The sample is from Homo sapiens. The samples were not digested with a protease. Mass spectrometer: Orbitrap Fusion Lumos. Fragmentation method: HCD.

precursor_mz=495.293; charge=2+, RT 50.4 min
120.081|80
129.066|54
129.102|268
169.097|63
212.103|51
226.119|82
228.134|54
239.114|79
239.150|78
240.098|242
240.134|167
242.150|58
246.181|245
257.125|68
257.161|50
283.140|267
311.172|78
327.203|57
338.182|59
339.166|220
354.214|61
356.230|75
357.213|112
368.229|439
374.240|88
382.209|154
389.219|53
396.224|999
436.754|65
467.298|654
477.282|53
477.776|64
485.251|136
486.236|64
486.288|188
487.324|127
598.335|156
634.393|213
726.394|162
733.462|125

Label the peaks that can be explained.
y2 = 246.18, b2-NH3 = 240.10, b3-NH3 = 339.17, y5 = 634.39, parent-H2O++ = 486.29, b6-H2O = 726.39, b5-H2O = 598.34, b4-H2O = 485.25, y4 = 487.32, y6 = 733.46, y3-NH3 = 357.21, y3 = 374.24, imm(F) = 120.08, b2-H2O = 239.11, y3-H2O = 356.23, b2 = 257.13, b7++ = 436.75, b4-NH3 = 486.24, b3-H2O = 338.18, int FIQ = 389.22

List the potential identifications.
1) QQVFIQKV, almost certain, 99%

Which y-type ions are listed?
y2, y3, y4, y5 and y6.

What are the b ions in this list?
b2 and b7.